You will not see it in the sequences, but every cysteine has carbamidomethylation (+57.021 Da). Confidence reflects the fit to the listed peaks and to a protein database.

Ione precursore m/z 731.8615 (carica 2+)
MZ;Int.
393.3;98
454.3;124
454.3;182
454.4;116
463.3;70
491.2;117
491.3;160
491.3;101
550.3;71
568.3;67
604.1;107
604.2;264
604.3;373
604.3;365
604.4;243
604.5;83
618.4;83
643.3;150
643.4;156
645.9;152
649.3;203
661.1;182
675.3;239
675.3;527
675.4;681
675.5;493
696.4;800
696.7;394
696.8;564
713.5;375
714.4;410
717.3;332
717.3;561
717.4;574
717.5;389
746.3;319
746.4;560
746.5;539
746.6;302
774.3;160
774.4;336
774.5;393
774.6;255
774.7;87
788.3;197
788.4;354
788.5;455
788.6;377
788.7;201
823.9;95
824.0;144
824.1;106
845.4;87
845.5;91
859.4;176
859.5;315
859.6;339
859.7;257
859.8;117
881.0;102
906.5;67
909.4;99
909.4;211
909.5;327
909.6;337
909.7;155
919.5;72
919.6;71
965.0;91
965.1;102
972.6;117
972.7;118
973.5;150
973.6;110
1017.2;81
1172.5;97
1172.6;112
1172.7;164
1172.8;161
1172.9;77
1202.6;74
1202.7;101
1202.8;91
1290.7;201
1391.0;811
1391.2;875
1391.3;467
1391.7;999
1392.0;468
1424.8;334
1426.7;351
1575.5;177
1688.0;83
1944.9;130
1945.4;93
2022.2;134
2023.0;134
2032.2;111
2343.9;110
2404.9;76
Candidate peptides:
#1 [Gln->pyro-Glu]-QTDYLLAGNNVGSK (high, 90%)
Chemical formula: C63H99N17O23
Calculated monoisotopic mass: 1461.7100 Da
Bond coverage: 7 of 13
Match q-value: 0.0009
From protein: DNA ligase (ligA, Q6MSK8)
Location: 629-642
Precursor neutral mass: 1461.708 Da
Peak annotations: y(7) at 675.4, b(6) at 717.4, y(8) at 746.4, b(7) at 788.5, b(5) at 604.3, y(9) at 859.6, b(11) at 1172.7, b(4) at 491.3, y(10) at 972.7, b(8) at 845.5, y(6) at 618.4, a(4) at 463.3, y(11)²⁺ at 568.3

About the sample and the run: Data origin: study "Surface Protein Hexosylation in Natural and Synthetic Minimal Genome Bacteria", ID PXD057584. The study covers Mycoplasmoides genitalium G37 and Mycoplasma mycoides subsp. capri str. GM12. Sample conditions: strain: JCVI-Syn3A; material: membrane-enriched cell fraction; genotype: synthetic minimal genome; medium: SP4 medium with 3 mg/mL maltose; time: stationary phase; extract: trypsin/Lys-C digest, C18 cleanup. enzyme=trypsin. The experiment used LTQ Orbitrap Velos Pro as its mass spectrometer. Low-resolution MS/MS; allow 0.5 m/z on fragment masses.